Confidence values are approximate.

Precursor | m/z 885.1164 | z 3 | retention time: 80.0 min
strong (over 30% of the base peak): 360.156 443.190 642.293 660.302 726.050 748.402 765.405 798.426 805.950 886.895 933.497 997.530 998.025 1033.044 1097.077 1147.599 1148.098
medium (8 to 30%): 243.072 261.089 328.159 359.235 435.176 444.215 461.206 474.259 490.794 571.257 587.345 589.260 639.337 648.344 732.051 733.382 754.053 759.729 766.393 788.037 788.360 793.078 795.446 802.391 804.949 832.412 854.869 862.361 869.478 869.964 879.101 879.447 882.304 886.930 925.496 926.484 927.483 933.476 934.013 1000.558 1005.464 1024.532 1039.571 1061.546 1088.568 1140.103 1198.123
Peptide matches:
#1 EMVTQAQQEITVQQLMAHLDAIR	secure
Formula: C112H189N33O37S2; Calculated monoisotopic mass: 2652.3364 Da; Intensity explained: 66%; Bonds covered: 16 of 22; Measured neutral mass: 2652.327 Da
Fragment ions:
261.089	b2
328.159	int(QAQ)
359.235	y3
360.156	b3
443.190	b4-H2O
461.206	b4
474.259	y4
571.257	b5-H2O
587.345	y5
589.260	b5
639.337	y11-H2O^2
642.293	b6-H2O
648.344	y11^2
660.302	b6
748.402	y13^2
765.405	y20^3
788.360	b7
795.446	y7
798.426	y21^3
804.949	y14^2
869.478	y15^2
879.101	precursor-H2O^3
879.447	precursor-NH3^3
926.484	y8
927.483	y8 13C
933.497	y16^2
997.530	y17^2
998.025	y17^2 13C
1024.532	y18-NH3^2
1033.044	y18^2
1039.571	y9
1088.568	y19-NH3^2
1097.077	y19^2
1147.599	y20^2
1148.098	y20^2 13C

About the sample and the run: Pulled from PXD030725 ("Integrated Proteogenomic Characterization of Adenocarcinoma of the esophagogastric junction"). The origin of the sample is Homo sapiens. Protease: trypsin. Recorded on autoflex.